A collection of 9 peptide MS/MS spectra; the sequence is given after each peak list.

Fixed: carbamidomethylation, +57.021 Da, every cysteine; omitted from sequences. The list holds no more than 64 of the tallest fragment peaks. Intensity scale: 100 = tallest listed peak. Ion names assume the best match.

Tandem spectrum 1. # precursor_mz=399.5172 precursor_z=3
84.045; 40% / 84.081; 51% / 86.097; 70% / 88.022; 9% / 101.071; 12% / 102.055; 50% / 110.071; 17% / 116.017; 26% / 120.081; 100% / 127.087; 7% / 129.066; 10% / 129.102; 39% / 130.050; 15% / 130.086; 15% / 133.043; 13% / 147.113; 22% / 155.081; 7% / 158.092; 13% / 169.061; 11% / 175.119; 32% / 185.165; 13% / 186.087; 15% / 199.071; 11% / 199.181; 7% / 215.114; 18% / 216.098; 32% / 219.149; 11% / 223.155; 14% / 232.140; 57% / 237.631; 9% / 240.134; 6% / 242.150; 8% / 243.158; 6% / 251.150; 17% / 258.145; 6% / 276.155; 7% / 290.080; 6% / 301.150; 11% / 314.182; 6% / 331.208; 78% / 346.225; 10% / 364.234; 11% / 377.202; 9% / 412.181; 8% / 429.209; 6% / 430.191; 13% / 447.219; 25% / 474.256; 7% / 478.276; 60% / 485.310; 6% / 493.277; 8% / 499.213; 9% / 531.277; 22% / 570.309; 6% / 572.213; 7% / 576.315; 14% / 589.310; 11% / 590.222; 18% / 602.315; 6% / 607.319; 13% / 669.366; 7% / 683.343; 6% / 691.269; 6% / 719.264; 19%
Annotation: y1 +R = 175.12; y2 +G = 232.14; y3 +V = 331.21; y4 +F = 478.28; y5 +E = 607.32; b3 +KGD = 301.15; b4 +E = 430.19; b5 +C = 590.22; b6 +E = 719.26; y1-NH3 = 158.09; y2-NH3 = 215.11; y3-NH3 = 314.18; y5-H2O = 589.31; b4-H2O = 412.18; b5-H2O = 572.21; a6 = 691.27; E-H2O immonium = 84.05; K-NH3 immonium = 84.08; E immonium = 102.06; F immonium = 120.08; C(cam) immonium = 133.04
Top candidate: KGDECEFVGR, probability 0.99
Explained intensity: 52% | Backbone bonds with an ion: 7 of 9

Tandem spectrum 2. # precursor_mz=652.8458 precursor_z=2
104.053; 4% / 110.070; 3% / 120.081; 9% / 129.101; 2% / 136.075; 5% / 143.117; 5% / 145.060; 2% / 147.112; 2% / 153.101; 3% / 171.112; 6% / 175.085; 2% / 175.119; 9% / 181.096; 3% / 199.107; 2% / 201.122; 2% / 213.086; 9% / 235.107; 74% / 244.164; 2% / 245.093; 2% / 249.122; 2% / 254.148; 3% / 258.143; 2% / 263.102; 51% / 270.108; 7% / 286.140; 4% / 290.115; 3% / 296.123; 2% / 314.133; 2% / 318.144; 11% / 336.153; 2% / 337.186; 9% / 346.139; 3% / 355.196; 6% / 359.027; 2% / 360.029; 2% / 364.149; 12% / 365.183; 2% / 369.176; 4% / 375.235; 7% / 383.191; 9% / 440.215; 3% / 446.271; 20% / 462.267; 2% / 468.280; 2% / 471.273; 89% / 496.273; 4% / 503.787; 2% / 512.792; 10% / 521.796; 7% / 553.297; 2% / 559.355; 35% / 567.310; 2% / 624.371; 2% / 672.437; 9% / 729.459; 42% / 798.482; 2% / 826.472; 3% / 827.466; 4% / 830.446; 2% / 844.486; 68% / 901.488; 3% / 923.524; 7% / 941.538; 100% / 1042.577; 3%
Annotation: y1 +R = 175.12; y3 +SL = 375.24; y4 +A = 446.27; y5 +I = 559.36; y6 +I = 672.44; y7 +G = 729.46; y8 +N(+0.98) = 844.49; y9 +P = 941.54; y9++ = 471.27; y10 +T = 1042.58; y10++ = 521.80; b2 +DF = 263.10; b3 +T = 364.15; y8-H2O = 826.47; y8-NH3 = 827.47; y9-H2O = 923.52; y9-H2O++ = 462.27; y10-H2O++ = 512.79; b2-H2O = 245.09; b3-H2O = 346.14; a2 = 235.11; a3 = 336.15; internal GI-CO = 143.12; internal GI = 171.11; internal TP-H2O = 181.10; internal TP = 199.11; internal SL = 201.12; internal PN(+0.98) = 213.09; internal FT = 249.12; internal PN(+0.98)G = 270.11; internal N(+0.98)GI = 286.14; internal TPN(+0.98)-H2O = 296.12; internal TPN(+0.98) = 314.13; internal PN(+0.98)GI = 383.19; internal PN(+0.98)GII = 496.27; internal PN(+0.98)GIIA = 567.31; F immonium = 120.08
Top candidate: DFTPN(+0.98)GIIASLR, probability 0.99
Explained intensity: 88% | Backbone bonds with an ion: 9 of 11

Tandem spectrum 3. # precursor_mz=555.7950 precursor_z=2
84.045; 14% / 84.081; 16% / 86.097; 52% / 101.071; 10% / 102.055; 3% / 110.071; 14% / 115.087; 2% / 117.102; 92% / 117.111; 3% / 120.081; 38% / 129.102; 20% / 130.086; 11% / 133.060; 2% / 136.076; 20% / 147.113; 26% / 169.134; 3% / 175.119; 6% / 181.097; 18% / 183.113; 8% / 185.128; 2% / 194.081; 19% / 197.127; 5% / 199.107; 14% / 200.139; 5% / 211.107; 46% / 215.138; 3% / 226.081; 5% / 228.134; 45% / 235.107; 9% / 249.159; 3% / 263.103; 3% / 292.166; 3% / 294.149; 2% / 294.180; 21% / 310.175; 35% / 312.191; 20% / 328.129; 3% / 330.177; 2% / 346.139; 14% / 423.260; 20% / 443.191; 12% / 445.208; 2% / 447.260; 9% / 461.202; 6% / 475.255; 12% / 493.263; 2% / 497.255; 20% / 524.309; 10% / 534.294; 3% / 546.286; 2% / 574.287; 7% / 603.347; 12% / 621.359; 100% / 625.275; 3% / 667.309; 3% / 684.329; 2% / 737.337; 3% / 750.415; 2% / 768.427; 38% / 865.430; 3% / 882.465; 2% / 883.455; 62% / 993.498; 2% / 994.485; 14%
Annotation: y1 +K = 147.11; y2 +Y = 310.18; y3 +L = 423.26; y4 +T = 524.31; y5 +P = 621.36; y6 +F = 768.43; y7 +N(+0.98) = 883.46; b2 +VQ = 228.13; y1-H2O = 129.10; y1-NH3 = 130.09; y2-H2O = 292.17; y5-H2O = 603.35; y6-H2O = 750.42; y8-H2O = 993.50; y8-NH3 = 994.49; y8-H2O++ = 497.26; b2-NH3 = 211.11; a2 = 200.14; internal PT-H2O = 181.10; internal TL-H2O = 197.13; internal PT = 199.11; internal TL = 215.14; internal N(+0.98)F-CO = 235.11; internal N(+0.98)F = 263.10; internal PTL-H2O = 294.18; internal PTL = 312.19; internal N(+0.98)FPT = 461.20; internal PTLY = 475.26; Q-NH3 immonium = 84.05; K-NH3 immonium = 84.08; L/I immonium = 86.10; Q immonium = 101.07; F immonium = 120.08; Y immonium = 136.08
Top candidate: VQN(+0.98)FPTLYK, probability 0.99
Explained intensity: 75% | Backbone bonds with an ion: 7 of 8

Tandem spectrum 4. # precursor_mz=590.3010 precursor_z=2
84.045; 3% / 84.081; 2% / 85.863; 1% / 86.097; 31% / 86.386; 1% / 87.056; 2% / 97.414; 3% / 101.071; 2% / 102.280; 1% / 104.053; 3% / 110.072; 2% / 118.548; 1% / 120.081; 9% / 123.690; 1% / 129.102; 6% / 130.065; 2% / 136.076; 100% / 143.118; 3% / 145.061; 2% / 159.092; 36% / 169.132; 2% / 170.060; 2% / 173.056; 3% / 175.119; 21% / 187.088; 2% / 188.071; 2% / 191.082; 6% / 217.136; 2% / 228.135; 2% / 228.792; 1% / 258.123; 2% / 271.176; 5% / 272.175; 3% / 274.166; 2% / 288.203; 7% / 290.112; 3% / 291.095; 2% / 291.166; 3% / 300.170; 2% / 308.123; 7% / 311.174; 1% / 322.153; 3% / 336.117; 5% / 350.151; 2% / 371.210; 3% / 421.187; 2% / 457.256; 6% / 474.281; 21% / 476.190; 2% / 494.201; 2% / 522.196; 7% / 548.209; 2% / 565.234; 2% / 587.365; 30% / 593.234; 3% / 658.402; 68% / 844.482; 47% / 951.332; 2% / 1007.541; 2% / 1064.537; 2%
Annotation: y1 +R = 175.12; y2 +L = 288.20; y3 +W = 474.28; y4 +I = 587.37; y5 +A = 658.40; y6 +W = 844.48; y7 +Y = 1007.54; b2 +N(+0.98)G = 173.06; b3 +Y = 336.12; b4 +W = 522.20; b5 +A = 593.23; y2-NH3 = 271.18; y3-NH3 = 457.26; a2 = 145.06; a3 = 308.12; a4 = 494.20; a5 = 565.23; internal WA = 258.12; internal IW-CO = 272.18; internal IW = 300.17; internal YW-CO = 322.15; internal YW = 350.15; internal WAI = 371.21; internal YWA = 421.19; L/I immonium = 86.10; Y immonium = 136.08; W immonium = 159.09
Top candidate: N(+0.98)GYWAIWLR, probability 0.99
Explained intensity: 85% | Backbone bonds with an ion: 7 of 8

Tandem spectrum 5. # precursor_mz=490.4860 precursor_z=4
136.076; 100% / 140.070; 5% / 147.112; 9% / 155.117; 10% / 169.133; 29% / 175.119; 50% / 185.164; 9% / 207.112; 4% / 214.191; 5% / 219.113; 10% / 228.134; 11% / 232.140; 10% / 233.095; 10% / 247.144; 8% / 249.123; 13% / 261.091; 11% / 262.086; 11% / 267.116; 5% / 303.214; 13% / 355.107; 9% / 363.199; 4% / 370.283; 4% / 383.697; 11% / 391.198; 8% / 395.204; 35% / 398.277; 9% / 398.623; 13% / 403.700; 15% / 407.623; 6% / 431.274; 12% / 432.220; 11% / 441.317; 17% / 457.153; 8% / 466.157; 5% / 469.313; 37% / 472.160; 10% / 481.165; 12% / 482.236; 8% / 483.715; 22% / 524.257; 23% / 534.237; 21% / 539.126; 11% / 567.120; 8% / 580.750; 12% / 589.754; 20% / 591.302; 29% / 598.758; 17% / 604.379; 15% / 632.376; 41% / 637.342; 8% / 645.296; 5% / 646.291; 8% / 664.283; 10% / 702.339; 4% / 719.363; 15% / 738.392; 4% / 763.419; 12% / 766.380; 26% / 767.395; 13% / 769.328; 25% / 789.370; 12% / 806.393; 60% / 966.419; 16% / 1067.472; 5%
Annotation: y1 +R = 175.12; y2 +K = 303.21; y3 +Q = 431.27; y4 +C = 591.30; y5 +Q = 719.36; y6 +S = 806.39; y6++ = 403.70; y7 +C = 966.42; y7++ = 483.72; y8 +T = 1067.47; y8++ = 534.24; y9++ +E = 598.76; y10++ +M = 664.28; b4 = 398.28; b5 +A = 469.31; b6 +Y = 632.38; b7 +M = 763.42; y5-NH3 = 702.34; y6-NH3 = 789.37; y9-H2O++ = 589.75; a2 = 214.19; a4 = 370.28; a5 = 441.32; a6 = 604.38; internal GVA = 228.13; internal ME-CO = 233.10; internal ME = 261.09; internal TC = 262.09; internal GVAY = 391.20; Y immonium = 136.08
Top candidate: KIGVAYMETCSQCQKR, probability 0.99
Explained intensity: 61% | Backbone bonds with an ion: 12 of 15

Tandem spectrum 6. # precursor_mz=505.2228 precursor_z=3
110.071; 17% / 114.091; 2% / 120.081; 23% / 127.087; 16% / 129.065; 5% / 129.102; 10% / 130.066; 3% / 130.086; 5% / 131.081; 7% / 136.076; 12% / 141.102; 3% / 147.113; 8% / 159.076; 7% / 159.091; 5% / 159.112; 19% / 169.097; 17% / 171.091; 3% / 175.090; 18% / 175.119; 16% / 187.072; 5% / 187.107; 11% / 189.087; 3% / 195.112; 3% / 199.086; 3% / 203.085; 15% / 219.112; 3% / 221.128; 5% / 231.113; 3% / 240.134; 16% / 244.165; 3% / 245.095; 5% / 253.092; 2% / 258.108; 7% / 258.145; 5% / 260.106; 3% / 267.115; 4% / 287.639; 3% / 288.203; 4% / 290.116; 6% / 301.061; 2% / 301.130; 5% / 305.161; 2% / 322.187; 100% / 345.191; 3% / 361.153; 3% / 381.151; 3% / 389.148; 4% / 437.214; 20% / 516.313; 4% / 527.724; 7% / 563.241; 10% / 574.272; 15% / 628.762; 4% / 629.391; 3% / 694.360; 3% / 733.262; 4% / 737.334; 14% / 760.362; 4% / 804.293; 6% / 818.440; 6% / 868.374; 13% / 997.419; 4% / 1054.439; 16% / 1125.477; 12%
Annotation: y1 +R = 175.12; y2 +F = 322.19; y3 +N(+0.98) = 437.21; y3++ = 219.11; y4 +H = 574.27; y4++ = 287.64; y5 +Y = 737.33; y6 +M = 868.37; y7 +E = 997.42; y8 +G = 1054.44; y8++ = 527.72; y9 +A = 1125.48; y9++ = 563.24; y10++ +M = 628.76; b2 +VS = 187.11; b3 +A = 258.15; y2-NH3 = 305.16; b2-H2O = 169.10; b3-H2O = 240.13; a2 = 159.11; internal AG = 129.07; internal SA-CO = 131.08; internal SA = 159.08; internal AM-CO = 175.09; internal GE = 187.07; internal AM = 203.09; internal HN(+0.98) = 253.09; internal AGE = 258.11; internal MAG = 260.11; internal SAM = 290.12; internal YH = 301.13; internal SAMA = 361.15; internal MAGE = 389.15; H immonium = 110.07; F immonium = 120.08; Y immonium = 136.08
Top candidate: VSAMAGEMYHN(+0.98)FR, probability 0.99
Explained intensity: 78% | Backbone bonds with an ion: 11 of 12

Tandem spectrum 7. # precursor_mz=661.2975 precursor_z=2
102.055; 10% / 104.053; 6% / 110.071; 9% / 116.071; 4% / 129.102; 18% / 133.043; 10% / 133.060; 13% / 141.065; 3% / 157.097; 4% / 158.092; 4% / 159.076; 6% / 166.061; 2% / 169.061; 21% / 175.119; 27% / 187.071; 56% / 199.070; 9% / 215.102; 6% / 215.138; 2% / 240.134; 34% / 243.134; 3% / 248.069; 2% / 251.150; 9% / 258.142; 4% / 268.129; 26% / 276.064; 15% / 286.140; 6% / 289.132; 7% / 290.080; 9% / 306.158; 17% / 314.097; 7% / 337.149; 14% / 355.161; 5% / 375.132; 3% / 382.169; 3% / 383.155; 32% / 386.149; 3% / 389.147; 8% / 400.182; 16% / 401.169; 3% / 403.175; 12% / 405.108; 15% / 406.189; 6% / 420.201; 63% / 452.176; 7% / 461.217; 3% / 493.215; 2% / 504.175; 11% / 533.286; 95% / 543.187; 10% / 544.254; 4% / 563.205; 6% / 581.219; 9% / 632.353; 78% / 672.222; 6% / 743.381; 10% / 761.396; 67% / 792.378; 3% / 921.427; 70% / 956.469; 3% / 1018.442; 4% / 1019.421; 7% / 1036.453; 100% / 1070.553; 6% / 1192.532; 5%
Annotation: y1 +R = 175.12; y2 +M = 306.16; y3 +N = 420.20; y4 +I = 533.29; y5 +V = 632.35; y6 +E = 761.40; y7 +C = 921.43; y7++ = 461.22; y8 +D = 1036.45; y10 +GV = 1192.53; b2 +EG = 187.07; b3 +V = 286.14; b4 +D = 401.17; y1-NH3 = 158.09; y2-NH3 = 289.13; y3-NH3 = 403.18; y6-H2O = 743.38; y8-H2O = 1018.44; y8-NH3 = 1019.42; b2-H2O = 169.06; b3-H2O = 268.13; b4-H2O = 383.16; b5-H2O = 543.19; b6-H2O = 672.22; a1 = 102.06; a2 = 159.08; a3 = 258.14; internal GV-CO = 129.10; internal GV = 157.10; internal VD = 215.10; internal DC-CO = 248.07; internal DC = 276.06; internal CE = 290.08; internal VDC = 375.13; internal CEV = 389.15; internal DCE = 405.11; internal VDCE = 504.18; M immonium = 104.05; C(cam) immonium = 133.04
Top candidate: EGVDCEVINMR, probability 0.99
Explained intensity: 83% | Backbone bonds with an ion: 10 of 10

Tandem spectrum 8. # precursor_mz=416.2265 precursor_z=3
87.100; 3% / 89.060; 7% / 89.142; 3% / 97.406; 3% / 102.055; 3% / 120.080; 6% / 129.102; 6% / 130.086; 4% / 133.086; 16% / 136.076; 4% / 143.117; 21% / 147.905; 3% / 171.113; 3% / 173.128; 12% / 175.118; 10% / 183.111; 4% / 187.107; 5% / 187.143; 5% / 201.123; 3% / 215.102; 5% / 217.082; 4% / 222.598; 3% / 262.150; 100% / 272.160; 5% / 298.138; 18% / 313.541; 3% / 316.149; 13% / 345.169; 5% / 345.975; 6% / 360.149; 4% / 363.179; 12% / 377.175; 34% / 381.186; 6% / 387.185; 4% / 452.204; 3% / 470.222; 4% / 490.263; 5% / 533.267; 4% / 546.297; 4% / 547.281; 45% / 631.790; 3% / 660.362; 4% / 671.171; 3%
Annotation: y1 +R = 175.12; y2 +S = 262.15; y3 +N(+0.98) = 377.18; y4 +I = 490.26; y5 +G = 547.28; y6 +I = 660.36; b2 +VD = 215.10; b3 +T = 316.15; y3-NH3 = 360.15; b3-H2O = 298.14; a2 = 187.11; internal VA-CO = 143.12; internal VA = 171.11; internal TV-CO = 173.13; internal TV-H2O = 183.11; internal TV = 201.12; internal DT = 217.08; internal TVA = 272.16; internal DTVA = 387.19
Top candidate: VDTVATIGIN(+0.98)SR, probability 0.99
Explained intensity: 72% | Backbone bonds with an ion: 8 of 11

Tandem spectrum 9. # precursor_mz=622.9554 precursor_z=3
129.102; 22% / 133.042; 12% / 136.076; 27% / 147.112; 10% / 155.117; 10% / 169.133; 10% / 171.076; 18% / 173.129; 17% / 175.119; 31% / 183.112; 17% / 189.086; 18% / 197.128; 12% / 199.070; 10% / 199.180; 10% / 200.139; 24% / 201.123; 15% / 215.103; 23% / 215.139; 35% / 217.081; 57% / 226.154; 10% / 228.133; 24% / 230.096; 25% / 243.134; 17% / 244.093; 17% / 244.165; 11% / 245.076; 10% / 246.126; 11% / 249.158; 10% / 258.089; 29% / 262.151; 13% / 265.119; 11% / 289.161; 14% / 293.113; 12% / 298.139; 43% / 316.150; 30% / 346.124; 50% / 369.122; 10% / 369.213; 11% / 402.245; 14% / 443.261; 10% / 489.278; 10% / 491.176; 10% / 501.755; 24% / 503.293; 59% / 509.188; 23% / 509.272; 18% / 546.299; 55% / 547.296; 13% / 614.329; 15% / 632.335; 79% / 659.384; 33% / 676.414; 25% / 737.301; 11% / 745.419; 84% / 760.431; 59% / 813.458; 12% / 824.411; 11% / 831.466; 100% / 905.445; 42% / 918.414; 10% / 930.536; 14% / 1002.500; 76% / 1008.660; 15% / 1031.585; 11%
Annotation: y1 +R = 175.12; y2 +N = 289.16; y3 +I = 402.25; y4 +T = 503.29; y5 +E = 632.34; y6 +L = 745.42; y7 +C = 905.45; y8 +P = 1002.50; y8++ = 501.76; b2 +TD = 217.08; b3 +E = 346.12; b4 +Y = 509.19; b6 +LD = 737.30; y5-H2O = 614.33; b2-H2O = 199.07; b4-H2O = 491.18; a2 = 189.09; internal TI-H2O = 197.13; internal IN-CO = 200.14; internal TI = 215.14; internal IN = 228.13; internal PC-CO = 230.10; internal LE = 243.13; internal DQ = 244.09; internal DE = 245.08; internal PC = 258.09; internal EY-CO = 265.12; internal EY = 293.11; C(cam) immonium = 133.04; Y immonium = 136.08
Top candidate: TDEYLDQPCLETINR, probability 0.99
Explained intensity: 56% | Backbone bonds with an ion: 12 of 14

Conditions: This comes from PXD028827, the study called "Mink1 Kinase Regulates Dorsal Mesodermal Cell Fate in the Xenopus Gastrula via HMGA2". Species: Xenopus tropicalis. Embryos lysed in RIPA buffer with protease and phosphatase inhibitors, soluble fraction kept, Bradford quantification; peptides split into enriched and flow-through fractions; LC-MS/MS on Orbitrap. Run on LTQ Orbitrap Elite.